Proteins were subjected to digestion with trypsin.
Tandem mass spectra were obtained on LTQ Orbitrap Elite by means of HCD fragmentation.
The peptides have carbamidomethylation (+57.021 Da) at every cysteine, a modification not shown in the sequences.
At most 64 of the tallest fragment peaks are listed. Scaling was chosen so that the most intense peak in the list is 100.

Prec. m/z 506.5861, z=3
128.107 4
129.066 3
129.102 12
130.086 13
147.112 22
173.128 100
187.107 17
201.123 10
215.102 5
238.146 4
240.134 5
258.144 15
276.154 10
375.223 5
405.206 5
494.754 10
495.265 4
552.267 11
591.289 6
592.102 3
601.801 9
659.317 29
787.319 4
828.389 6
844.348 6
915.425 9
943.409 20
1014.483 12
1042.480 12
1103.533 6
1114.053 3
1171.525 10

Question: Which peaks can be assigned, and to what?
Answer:
- 147.112: y1
- 276.154: y2
- 375.223: y3
- 494.754: y9²⁺
- 1103.533: y10
- 552.267: y10²⁺
- 601.801: y11²⁺
- 659.317: y12²⁺
- 201.123: b2
- 129.102: y1-H2O
- 130.086: y1-NH3
- 258.144: y2-H2O
- 173.128: a2
- 187.107: internal-DV-CO
- 215.102: internal-DV

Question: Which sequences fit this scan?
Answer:
- SLDVDADRDGVVEK (99%)

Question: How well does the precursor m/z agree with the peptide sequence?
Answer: m/z (calc) = 506.5862; error = -0.3 ppm.

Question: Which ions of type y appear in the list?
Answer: y1, y2, y3, y9, y10, y11 and y12.